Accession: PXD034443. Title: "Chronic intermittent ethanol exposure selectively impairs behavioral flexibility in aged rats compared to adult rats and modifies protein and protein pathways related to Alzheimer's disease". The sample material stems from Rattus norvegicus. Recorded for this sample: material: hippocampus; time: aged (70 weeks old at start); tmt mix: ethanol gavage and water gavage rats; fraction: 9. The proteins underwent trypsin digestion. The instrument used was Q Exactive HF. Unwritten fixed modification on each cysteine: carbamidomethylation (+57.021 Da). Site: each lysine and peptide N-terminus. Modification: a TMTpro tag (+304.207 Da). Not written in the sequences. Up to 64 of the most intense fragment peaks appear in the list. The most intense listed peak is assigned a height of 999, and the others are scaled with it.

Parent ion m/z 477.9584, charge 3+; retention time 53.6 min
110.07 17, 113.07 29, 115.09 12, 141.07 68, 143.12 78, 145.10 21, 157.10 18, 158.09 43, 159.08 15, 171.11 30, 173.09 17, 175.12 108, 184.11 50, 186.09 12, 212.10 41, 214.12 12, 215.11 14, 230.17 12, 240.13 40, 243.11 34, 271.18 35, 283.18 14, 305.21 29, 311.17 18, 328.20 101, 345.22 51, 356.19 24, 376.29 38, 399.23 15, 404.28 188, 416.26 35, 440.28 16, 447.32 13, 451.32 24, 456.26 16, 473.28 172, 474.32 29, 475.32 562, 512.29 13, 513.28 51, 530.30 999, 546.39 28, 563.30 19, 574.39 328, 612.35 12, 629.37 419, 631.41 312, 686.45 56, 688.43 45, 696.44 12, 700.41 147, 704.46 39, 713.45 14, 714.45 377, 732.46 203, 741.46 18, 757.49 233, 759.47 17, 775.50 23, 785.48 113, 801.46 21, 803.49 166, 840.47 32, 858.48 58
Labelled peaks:
y1	175.12
y3	345.22
y4	416.26
y5	473.28
y6	530.30
y7	629.37
y8	700.41
y9	801.46
y10	858.48
b1	404.28
b2	475.32
b3	574.39
b4	631.41
b5	732.46
b6	803.49
y1-NH3	158.09
y2-NH3	271.18
y3-NH3	328.20
y4-NH3	399.23
y5-NH3	456.26
y6-NH3	513.28
y7-NH3	612.35
y10-H2O	840.47
b5-H2O	714.45
b6-H2O	785.48
a1	376.29
a2	447.32
a3	546.39
a5	704.46
a6	775.50
internal GT-H2O	141.07
internal AV-CO	143.12
internal TA-CO	145.10
internal VG	157.10
internal GT	159.08
internal AV	171.11
internal TA	173.09
internal GGA	186.09
internal VGG	214.12
internal GGAG	243.11
tag ion	305.21
Potential peptides:
1) VAVGTAVGGAGLR (confident)
Mods: only the fixed ones | Elemental formula: C56[13C]7H111N17[15N]2O18 | Monoisotopic mass: 1430.8530 Da | Mass error: +0.3 ppm | Explained intensity: 87% | Bond coverage: 11 of 12 | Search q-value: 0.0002 | From protein: Synaptotagmin-5 (Syt5, P47861) | Precursor neutral mass: 1430.853 Da | Residues the ladder does not order: G11-L12